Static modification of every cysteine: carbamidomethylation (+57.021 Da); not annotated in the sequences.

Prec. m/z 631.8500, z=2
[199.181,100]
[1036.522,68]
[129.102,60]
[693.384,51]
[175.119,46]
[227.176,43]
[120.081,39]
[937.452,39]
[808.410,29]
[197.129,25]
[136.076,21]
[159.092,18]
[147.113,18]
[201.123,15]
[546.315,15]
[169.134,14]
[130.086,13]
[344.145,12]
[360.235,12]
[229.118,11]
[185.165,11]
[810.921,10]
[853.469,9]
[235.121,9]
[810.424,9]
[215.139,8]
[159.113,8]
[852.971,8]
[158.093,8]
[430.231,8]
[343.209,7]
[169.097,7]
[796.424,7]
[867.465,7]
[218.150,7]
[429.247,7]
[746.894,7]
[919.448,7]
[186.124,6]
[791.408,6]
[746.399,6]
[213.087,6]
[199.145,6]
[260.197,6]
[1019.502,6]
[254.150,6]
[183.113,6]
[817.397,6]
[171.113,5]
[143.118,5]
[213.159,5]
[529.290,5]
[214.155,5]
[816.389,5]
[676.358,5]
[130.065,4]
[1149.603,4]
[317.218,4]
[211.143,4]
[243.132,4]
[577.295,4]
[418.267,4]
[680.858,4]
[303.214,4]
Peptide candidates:
* LIVEDFWGKR	0.99
Modified residues: none | Molecular formula: C60H91N15O15 | Monoisotopic mass: 1261.6819 Da | Mass error: +2.8 ppm | Matched intensity: 61% | Cleavages seen: 9 of 9 | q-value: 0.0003 | Source protein: Flagellar filament outer layer protein FlaA, putative (TDE_1409, Q73MU8) | Observed mass: 1261.685 Da | Residues whose order the peaks leave open: none
Annotated peaks: Imm-F = 120.081, y1-NH3 = 158.093, Imm-W = 159.092, y1 = 175.119, internal IV-CO = 185.165, internal GK = 186.124, a2 = 199.181, internal VE-CO = 201.123, internal IV = 213.159, b2 = 227.176, internal VE = 229.118, y2 = 303.214, y3-NH3 = 343.209, internal VED = 344.145, y3 = 360.235, y4-NH3 = 529.290, y4 = 546.315, y5-NH3 = 676.358, y5 = 693.384, y6 = 808.410, y7-H2O = 919.448, y7 = 937.452, y8-NH3 = 1019.502, y8 = 1036.522, y9 = 1149.603

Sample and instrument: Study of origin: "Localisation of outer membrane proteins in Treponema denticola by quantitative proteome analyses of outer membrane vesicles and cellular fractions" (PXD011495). The biological material was derived from Treponema denticola ATCC 35405. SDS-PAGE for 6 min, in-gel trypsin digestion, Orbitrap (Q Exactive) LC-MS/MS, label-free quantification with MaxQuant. Sample details: strain: ATCC 35405. Protein cleavage by trypsin. Acquired on Q Exactive with HCD.